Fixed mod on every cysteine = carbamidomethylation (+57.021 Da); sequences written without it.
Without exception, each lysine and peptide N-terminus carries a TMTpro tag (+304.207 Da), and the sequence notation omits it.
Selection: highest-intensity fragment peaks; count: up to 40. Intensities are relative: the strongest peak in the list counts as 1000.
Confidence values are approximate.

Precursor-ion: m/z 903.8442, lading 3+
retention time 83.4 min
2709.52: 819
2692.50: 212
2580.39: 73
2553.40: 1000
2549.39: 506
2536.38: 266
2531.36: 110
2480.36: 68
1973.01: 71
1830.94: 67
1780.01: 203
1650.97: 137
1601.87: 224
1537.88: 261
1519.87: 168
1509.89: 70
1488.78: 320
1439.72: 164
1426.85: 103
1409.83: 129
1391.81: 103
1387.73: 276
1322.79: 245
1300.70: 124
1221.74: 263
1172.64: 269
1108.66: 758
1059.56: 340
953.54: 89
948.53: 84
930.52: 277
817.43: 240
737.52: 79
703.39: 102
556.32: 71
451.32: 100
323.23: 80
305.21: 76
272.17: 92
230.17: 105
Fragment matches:
272.17: y2
305.21: whole tag
556.32: y5
703.39: y6
737.52: b1
817.43: y7
930.52: y8
1059.56: y9
1108.66: b5
1172.64: y10
1221.74: b6
1300.70: y11
1322.79: b7
1387.73: y12
1391.81: b8-H2O
1409.83: b8
1488.78: y13
1509.89: a9
1519.87: b9-H2O
1537.88: b9
1601.87: y14
1650.97: b10
1780.01: b11
1830.94: y16
1973.01: y18
2709.52: prec
Match: KAANDITSQLEINFGNLPR
ID confidence: 99%
Not ruled out: n/a
Molecular formula: C107[13C]14H199N29[15N]4O36; Error: +0.0 ppm; Source protein: Intracellular hyaluronan-binding protein 4 (Habp4, A1L1K8); Position in protein: 346-364

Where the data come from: Sample origin: Rattus norvegicus. Recorded for this sample: material: hippocampus; time: young adult (8 weeks old at start); tmt mix: ethanol gavage and water gavage rats; fraction: 11. Enzymatic digestion was performed using trypsin. What were the spectra measured on? Q Exactive HF.